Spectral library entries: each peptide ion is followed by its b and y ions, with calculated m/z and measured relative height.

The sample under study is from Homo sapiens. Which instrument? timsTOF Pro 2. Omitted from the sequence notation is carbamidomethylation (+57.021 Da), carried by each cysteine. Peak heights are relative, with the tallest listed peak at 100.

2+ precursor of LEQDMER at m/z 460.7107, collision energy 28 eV
243.134;10% [b2+]
304.162;15% [y2+]
435.202;48% [y3+]
550.229;39% [y4+]
678.288;100% [y5+]
807.330;64% [y6+]

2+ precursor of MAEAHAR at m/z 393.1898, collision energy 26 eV
203.085;26% [b2+]
332.127;68% [b3+]
383.215;45% [y3+]
454.252;36% [y4+]
583.295;60% [y5+]
654.332;100% [y6+]

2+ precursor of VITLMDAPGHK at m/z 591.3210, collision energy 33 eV
213.160;75% [b2+]
284.172;42% [y2+]
314.207;56% [b3+]
341.193;52% [y3+]
427.292;25% [b4+]
438.246;55% [y4+]
509.283;82% [y5+]
558.332;27% [b5+]
624.310;100% [y6+]
744.396;52% [b7+]
755.350;46% [y7+]
868.435;60% [y8+]
969.482;93% [y9+]
1035.529;46% [b10+]
1082.566;14% [y10+]

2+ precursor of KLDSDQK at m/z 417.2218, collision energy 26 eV
242.186;40% [b2+]
275.171;52% [y2+]
357.213;18% [b3+]
390.198;41% [y3+]
444.245;19% [b4+]
477.230;70% [y4+]
559.272;54% [b5+]
592.257;50% [y5+]
687.331;39% [b6+]
705.341;100% [y6+]

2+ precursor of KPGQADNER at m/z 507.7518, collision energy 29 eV
226.155;100% [b2+]
418.204;98% [y3+]
597.299;45% [b6+]
604.269;87% [y5+]
732.327;18% [y6+]
789.349;42% [y7+]
840.385;20% [b8+]
886.401;67% [y8+]